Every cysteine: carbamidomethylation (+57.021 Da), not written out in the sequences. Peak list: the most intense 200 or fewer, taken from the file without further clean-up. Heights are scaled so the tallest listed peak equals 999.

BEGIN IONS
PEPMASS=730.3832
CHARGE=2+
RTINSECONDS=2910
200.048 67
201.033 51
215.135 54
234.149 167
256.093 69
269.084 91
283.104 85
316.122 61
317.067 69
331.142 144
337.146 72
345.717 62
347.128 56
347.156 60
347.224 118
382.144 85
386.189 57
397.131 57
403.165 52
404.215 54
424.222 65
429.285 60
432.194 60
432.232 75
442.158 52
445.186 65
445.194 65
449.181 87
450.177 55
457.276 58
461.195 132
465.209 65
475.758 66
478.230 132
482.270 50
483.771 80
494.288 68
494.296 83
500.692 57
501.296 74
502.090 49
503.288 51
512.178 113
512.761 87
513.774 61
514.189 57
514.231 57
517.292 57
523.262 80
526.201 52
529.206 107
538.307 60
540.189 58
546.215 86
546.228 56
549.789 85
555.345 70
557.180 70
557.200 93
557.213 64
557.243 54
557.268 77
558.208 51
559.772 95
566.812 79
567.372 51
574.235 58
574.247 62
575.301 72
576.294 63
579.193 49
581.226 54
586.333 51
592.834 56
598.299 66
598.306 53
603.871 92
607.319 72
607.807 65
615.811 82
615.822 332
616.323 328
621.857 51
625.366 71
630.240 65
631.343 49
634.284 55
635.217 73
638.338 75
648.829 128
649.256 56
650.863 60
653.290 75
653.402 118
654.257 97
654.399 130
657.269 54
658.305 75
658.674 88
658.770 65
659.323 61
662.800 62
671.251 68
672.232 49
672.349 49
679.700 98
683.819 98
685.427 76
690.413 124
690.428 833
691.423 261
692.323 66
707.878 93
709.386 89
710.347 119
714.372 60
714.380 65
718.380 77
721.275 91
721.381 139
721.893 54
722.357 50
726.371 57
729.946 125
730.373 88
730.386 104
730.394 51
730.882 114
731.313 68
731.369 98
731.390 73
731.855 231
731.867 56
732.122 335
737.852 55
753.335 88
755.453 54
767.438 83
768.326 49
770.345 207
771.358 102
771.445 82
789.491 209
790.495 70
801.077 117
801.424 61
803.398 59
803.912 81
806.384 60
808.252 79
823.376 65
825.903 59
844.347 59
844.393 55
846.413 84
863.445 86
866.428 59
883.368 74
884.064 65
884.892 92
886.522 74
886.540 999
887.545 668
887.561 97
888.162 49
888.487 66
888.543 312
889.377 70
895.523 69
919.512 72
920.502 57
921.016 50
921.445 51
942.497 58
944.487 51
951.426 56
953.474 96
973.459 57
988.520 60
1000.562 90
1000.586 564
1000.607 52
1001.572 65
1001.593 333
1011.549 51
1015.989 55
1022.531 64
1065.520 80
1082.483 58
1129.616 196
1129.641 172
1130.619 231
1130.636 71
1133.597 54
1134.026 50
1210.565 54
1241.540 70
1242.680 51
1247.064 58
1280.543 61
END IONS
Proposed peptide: GCLENPVPVFISK
Posterior probability: 99%
Could also be: none
Mods: only the fixed ones
Formula: C66H106N16O19S
Monoisotopic mass: 1458.7541 Da
Mass error: -1.5 ppm
Cleavages seen: 9 of 12
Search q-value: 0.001
Protein match: 50S ribosomal protein L30e (NEF87_001571, A0ABY6HRV4)
Location: 75-87
Peptide ends: one end was not made by the enzyme
Residues whose order the peaks leave open: G1-C2, P8-V9, S12-K13
Matched peaks:
- 234.15: y2 +SK
- 347.22: y3 +I
- 494.30: y4 +F
- 690.41: y6 +PV
- 345.72: y6(2+)
- 789.49: y7 +V
- 886.54: y8 +P
- 1000.59: y9 +N
- 1129.62: y10 +E
- 1242.68: y11 +L
- 621.86: y11(2+)
- 331.14: b3 +GCL
- 574.24: b5 +EN
- 770.35: b7 +PV
- 200.05: b2-H2O
- 557.20: b5-NH3
- 654.26: b6-NH3
- 753.34: b7-NH3
- 546.23: a5
- 721.38: p-H2O(2+)
- 730.39: p(2+)
- 403.17: internal CLE
- 457.28: internal PVFI
- 653.40: internal PVPVFI
- 730.88: p(2+)+i
- 731.39: p(2+)+2i
- 790.50: y7+i
- 887.55: y8+i
- 1001.59: y9+i
- 1130.62: y10+i

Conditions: The sample is from Candidatus Lokiarchaeum ossiferum. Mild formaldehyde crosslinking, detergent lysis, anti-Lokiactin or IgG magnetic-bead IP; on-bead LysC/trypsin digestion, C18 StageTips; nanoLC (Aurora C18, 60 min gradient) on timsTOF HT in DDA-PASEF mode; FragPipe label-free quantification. The proteins had been digested by trypsin. Instrument = timsTOF HT.